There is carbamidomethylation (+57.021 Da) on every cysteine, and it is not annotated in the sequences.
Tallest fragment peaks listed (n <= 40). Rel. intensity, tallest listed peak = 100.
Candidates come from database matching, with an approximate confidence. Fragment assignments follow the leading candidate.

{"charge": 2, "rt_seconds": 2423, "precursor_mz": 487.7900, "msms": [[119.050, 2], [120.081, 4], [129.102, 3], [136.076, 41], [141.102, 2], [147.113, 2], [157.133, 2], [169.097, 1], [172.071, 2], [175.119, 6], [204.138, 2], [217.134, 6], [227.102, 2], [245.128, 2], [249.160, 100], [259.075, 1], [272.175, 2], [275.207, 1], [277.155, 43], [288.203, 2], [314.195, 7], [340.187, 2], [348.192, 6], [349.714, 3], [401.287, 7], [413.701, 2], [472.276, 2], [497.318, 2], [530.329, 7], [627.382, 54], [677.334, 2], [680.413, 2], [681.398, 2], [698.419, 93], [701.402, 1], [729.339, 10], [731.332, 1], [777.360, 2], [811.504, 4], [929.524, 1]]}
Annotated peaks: {"y1 +R": 175.119, "y2 +L": 288.203, "y3 +I": 401.287, "y4 +E": 530.329, "y5 +P": 627.382, "y5++": 314.195, "y6 +A": 698.419, "y6++": 349.714, "y7 +I": 811.504, "b2 +YI": 277.155, "b3 +A": 348.192, "y6-H2O": 680.413, "y6-NH3": 681.398, "a2": 249.160, "internal AP-CO": 141.102, "internal AP": 169.097, "internal PE": 227.102, "internal PEI": 340.187, "immonium Y": 136.076}
Putative IDs:
1. YIAPEILR | 0.90
Modified residues: none
Theoretical neutral mass: 973.5597 Da
Precursor mass error: +5.9 ppm
Explained intensity: 88%

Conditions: Taxon: Homo sapiens. Fragmentation method: HCD.